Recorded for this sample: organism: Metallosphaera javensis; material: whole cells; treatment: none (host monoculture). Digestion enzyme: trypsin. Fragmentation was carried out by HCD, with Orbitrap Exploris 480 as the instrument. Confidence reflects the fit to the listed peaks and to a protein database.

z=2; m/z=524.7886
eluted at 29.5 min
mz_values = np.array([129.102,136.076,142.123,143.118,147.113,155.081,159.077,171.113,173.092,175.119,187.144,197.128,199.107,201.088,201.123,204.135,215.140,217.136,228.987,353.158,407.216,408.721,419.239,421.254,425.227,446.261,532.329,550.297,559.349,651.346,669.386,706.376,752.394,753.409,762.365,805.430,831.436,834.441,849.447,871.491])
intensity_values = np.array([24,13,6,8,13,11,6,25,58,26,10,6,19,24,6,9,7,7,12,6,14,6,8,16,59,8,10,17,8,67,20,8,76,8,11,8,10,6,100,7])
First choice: ITQM[Oxidation]ILEGK
Estimated probability: 0.90
Not ruled out: -
PTMs: oxidation on M4; Chemical formula: C45H81N11O15S; Calculated monoisotopic mass: 1047.5634 Da; Precursor error: -0.7 ppm; Bond coverage: 6 of 8; Observed mass: 1047.563 Da
Fragment annotation: y1-H2O (129.102) | y1 (147.113) | a2 (187.144) | y2 (204.135) | y5 (559.349) | y6 (706.376) | y4 (446.261) | y8-CH4SO (871.491) | b2 (215.140) | y7 (834.441) | b2-H2O (197.128) | y7-H2O^2 (408.721)